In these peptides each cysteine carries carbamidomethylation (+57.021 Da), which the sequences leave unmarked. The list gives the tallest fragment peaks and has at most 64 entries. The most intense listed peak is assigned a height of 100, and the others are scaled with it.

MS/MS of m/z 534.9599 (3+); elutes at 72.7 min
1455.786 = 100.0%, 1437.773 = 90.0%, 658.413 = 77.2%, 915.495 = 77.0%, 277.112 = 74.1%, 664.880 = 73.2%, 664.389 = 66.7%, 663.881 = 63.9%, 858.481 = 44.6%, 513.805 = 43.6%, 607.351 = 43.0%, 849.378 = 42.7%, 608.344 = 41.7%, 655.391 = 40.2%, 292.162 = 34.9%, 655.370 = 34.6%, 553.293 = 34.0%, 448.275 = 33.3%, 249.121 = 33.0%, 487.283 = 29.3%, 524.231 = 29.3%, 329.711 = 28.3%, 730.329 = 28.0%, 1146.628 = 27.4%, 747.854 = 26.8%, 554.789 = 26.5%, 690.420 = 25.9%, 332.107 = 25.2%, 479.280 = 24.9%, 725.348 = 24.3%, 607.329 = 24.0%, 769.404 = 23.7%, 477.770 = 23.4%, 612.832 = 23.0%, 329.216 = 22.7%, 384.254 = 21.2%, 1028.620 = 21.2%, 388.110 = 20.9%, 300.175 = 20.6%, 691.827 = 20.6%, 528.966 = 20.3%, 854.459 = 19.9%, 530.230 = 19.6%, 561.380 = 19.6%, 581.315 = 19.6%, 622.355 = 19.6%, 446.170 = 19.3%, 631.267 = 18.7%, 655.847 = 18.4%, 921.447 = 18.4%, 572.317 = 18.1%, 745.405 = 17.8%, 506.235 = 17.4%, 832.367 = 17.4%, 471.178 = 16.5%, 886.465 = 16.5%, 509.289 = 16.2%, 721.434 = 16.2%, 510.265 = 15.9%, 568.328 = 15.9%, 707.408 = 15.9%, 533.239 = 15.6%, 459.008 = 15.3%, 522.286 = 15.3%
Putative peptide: FELANIGHVIAQYK
Est. probability: 0.99
Modified residues: none
Molecular formula: C75H115N19O20
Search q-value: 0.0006
Measured neutral mass: 1601.858 Da
Residues the ladder does not order: A4-I6, I10-K14
Peaks accounted for:
| m/z | ion |
|---|---|
| 249.121 | a2 |
| 292.162 | y2-18 |
| 528.966 | precursor-18^3 |
| 607.329 | y11^2 |
| 622.355 | y5 |
| 655.370 | y12-17^2 |
| 663.881 | y12^2 |
| 721.434 | y6 |
| 858.481 | y7 |
| 915.495 | y8 |
| 1437.773 | y13-18 |
| 1455.786 | y13 |

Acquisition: The origin of the sample is Flavobacterium johnsoniae. Recorded for this sample: medium: CYE medium. Proteolysis: trypsin. For these measurements the instrument was timsTOF Pro.